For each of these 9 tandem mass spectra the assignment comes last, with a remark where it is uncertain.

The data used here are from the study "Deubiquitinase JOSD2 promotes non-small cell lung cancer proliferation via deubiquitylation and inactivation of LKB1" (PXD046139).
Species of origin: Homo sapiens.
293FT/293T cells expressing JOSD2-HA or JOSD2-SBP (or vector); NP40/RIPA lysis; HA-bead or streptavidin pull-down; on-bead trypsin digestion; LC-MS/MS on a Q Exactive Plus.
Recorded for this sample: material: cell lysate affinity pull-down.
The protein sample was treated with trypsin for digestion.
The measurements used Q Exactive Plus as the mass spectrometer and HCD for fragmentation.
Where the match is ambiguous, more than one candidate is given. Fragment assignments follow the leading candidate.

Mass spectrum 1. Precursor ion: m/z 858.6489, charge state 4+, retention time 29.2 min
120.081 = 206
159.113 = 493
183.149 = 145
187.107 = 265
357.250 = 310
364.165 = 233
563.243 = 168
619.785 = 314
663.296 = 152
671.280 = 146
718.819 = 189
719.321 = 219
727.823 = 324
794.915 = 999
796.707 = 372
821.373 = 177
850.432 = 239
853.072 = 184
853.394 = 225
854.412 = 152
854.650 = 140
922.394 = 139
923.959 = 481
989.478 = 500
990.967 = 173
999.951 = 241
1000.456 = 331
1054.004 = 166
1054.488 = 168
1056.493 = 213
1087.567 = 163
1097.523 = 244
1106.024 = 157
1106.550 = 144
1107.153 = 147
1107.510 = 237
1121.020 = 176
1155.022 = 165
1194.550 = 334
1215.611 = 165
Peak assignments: 794.92 y(14)++ | 989.48 y(17)++ | 923.96 y(16)++ | 727.82 b(13)++ | 619.79 b(11)++ | 357.25 y(3)+ | 1097.52 y(19)++ | 850.43 y(15)-H2O++ | 719.32 b(13)-NH3++ | 718.82 b(13)-H2O++ | 1054.00 y(18)++ | 1215.61 y(11)+ | 1155.02 y(20)++ | 1087.57 y(10)+ | 663.30 b(12)++ | 183.15 a(2)+ | 922.39 b(16)++
Leading candidate: LPQQDHTTTTDSEMEEPYLQESKEEGAPLK
Estimated confidence: high

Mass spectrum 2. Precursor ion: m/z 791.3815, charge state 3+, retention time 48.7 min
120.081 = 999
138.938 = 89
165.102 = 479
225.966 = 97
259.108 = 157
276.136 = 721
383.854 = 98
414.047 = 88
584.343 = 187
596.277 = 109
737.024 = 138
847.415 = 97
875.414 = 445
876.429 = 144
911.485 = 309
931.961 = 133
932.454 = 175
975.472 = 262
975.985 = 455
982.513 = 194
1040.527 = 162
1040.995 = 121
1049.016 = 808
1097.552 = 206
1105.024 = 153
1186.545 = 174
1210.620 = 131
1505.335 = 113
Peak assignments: 120.08 imm. F | 1049.02 y(20)++ | 276.14 b(2)+ | 875.41 y(17)++ | 911.49 y(9)+ | 975.47 y(19)++ | 1097.55 y(11)+ | 982.51 y(10)+ | 584.34 y(6)+ | 259.11 b(2)-NH3+ | 1105.02 b(21)-NH3++ | 931.96 y(18)++ | 1210.62 y(12)+
Leading candidate: FQFSLGSEEHLDAPTEPVSGPK
Estimated confidence: high

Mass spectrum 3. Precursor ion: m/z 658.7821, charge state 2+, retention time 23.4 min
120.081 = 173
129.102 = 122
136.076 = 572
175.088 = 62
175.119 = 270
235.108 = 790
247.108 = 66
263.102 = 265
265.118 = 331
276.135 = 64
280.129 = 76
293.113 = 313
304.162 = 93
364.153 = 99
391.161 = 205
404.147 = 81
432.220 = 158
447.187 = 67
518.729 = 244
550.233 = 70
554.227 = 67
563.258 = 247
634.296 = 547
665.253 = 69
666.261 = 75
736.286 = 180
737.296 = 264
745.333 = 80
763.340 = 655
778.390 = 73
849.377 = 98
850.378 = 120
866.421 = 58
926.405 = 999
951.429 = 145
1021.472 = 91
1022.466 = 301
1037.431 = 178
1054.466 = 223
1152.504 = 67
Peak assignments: 926.41 y(7)+ | 235.11 a(2)+ | 763.34 y(6)+ | 136.08 imm. Y | 634.30 y(5)+ | 265.12 internal YE-CO | 293.11 internal YE | 175.12 y(1)+ | 263.10 b(2)+ | 563.26 y(4)+ | 518.73 y(8)-H2O++ | 1054.47 y(8)+ | 391.16 b(3)+ | 736.29 b(6)-H2O+ | 1037.43 y(8)-NH3+ | 120.08 imm. F | 432.22 y(3)+ | 364.15 internal YEA | 304.16 y(2)+ | 745.33 y(6)-H2O+ | 665.25 b(5)-H2O+ | 554.23 b(4)+ | 276.14 internal FQ
Leading candidate: DFQYEAMQER
Estimated confidence: very high

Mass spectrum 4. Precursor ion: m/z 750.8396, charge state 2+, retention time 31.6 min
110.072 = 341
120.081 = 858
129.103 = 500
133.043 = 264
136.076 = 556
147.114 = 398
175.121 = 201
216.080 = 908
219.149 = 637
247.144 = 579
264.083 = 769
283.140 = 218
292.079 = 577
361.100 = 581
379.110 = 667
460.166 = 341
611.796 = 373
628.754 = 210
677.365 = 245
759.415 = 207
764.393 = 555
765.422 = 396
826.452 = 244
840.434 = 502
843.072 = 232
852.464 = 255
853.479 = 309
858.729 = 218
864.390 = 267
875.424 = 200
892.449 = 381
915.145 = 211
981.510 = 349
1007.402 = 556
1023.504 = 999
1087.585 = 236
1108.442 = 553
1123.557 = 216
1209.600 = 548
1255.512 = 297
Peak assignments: 1023.50 y(9)+ | 264.08 a(2)+ | 379.11 b(3)+ | 361.10 b(3)-H2O+ | 292.08 b(2)+ | 764.39 y(7)+ | 1209.60 y(11)+ | 129.10 y(1)-H2O+ | 147.11 y(1)+ | 892.45 y(8)+ | 460.17 b(4)-H2O+ | 133.04 a(1)+ | 677.37 y(6)+ | 875.42 y(8)-NH3+
Leading candidate: C[Carbamidomethyl]MSVMQSGTQMIK
Estimated confidence: very high

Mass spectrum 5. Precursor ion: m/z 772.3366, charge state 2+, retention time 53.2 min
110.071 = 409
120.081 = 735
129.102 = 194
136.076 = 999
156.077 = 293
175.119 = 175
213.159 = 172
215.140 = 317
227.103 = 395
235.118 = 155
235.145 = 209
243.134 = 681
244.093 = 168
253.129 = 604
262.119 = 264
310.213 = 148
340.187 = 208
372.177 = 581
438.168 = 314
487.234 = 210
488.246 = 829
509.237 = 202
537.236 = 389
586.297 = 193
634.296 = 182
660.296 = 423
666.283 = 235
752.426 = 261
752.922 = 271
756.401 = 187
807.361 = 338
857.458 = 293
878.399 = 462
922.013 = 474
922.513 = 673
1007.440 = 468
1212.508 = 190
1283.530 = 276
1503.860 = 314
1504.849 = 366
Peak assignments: 136.08 imm. Y | 488.25 y(4)+ | 120.08 imm. F | 1007.44 y(9)+ | 878.40 y(8)+ | 660.30 y(6)+ | 537.24 b(4)+ | 807.36 y(7)+ | 438.17 b(3)+ | 666.28 b(5)+ | 509.24 a(4)+ | 175.12 y(1)+
Leading candidate: [Gln->pyro-Glu]-QYYVEAFGDPSER
Estimated confidence: very high

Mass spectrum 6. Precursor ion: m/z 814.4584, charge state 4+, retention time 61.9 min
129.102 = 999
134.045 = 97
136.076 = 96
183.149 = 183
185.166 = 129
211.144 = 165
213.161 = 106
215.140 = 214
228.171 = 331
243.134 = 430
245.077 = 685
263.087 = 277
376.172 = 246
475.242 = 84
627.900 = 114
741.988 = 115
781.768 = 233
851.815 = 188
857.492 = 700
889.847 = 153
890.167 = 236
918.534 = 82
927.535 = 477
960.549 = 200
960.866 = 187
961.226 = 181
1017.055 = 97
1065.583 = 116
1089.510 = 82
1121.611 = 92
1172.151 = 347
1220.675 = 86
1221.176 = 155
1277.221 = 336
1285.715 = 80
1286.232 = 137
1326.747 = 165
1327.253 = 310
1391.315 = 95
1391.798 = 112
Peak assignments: 857.49 b(25)+++ | 245.08 y(2)-H2O+ | 927.54 b(27)+++ | 243.13 internal LE | 1277.22 b(25)-NH3++ | 228.17 b(2)+ | 263.09 y(2)+ | 376.17 y(3)+ | 215.14 internal TL | 960.55 b(28)+++ | 211.14 b(2)-NH3+ | 889.85 b(26)+++ | 185.17 internal IV-CO | 627.90 b(12)-NH3++ | 213.16 internal IV | 134.05 y(1)+ | 475.24 y(4)+ | 1285.72 b(25)++
Leading candidate: VKPTLIAVRPPVPLPAPSHPASTNEPIVLED
Estimated confidence: low

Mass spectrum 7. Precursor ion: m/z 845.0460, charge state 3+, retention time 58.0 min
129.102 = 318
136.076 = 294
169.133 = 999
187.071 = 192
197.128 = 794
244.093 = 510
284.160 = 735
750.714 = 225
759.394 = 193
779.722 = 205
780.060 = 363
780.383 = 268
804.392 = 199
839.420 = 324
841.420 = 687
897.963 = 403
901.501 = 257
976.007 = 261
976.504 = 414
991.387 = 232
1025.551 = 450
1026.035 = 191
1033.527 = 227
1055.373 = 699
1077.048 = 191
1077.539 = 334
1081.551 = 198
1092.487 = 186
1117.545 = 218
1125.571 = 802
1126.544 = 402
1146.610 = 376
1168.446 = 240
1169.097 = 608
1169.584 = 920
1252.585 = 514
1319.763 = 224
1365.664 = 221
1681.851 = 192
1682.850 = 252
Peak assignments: 1055.37 y(8)+ | 1252.59 b(11)+ | 136.08 imm. Y | 1168.45 y(9)+ | 1365.66 b(12)+ | 804.39 b(7)+
Leading candidate: KGEFVNEYVGELIDEEEC[Carbamidomethyl]M[Oxidation]AR
Estimated confidence: low

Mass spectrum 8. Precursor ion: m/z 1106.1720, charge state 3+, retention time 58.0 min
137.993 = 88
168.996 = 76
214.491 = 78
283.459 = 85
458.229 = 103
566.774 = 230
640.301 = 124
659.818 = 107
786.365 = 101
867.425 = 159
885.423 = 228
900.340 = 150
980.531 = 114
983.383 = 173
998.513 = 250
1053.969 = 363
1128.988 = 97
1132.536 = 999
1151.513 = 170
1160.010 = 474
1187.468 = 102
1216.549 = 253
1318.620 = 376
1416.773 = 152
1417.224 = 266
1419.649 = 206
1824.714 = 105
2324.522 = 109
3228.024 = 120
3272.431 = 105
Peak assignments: 1132.54 y(10)+ | 1160.01 y(20)++ | 1318.62 y(11)+ | 1053.97 y(18)++ | 1216.55 y(21)++ | 998.51 b(9)+ | 566.77 y(10)++ | 885.42 b(8)+ | 1419.65 y(12)+ | 867.43 b(8)-H2O+ | 640.30 b(6)-NH3+ | 659.82 y(11)++ | 458.23 b(4)+ | 786.37 b(7)+
Leading candidate: QESLQAEVIPDPM[Oxidation]EGEQTWPTEEELSEAK
Estimated confidence: high

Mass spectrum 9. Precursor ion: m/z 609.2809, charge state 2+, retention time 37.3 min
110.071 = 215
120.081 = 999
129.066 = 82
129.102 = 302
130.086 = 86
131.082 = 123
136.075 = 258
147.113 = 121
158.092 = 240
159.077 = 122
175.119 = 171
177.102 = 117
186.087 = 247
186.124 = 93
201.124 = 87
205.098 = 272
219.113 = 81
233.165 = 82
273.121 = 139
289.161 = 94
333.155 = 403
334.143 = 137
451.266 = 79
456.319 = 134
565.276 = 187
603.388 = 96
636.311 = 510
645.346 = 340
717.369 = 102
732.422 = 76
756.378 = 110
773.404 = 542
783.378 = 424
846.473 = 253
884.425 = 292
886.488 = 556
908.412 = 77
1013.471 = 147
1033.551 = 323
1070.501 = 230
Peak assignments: 120.08 imm. F | 636.31 y(5)+ | 783.38 y(6)+ | 884.43 y(7)+ | 205.10 b(2)+ | 158.09 y(1)-NH3+ | 1070.50 y(9)+ | 565.28 y(4)+ | 175.12 y(1)+ | 1013.47 y(8)+ | 334.14 b(3)+ | 177.10 a(2)+ | 289.16 y(2)+ | 219.11 internal FA
Leading candidate: FGETFAFENR
Estimated confidence: very high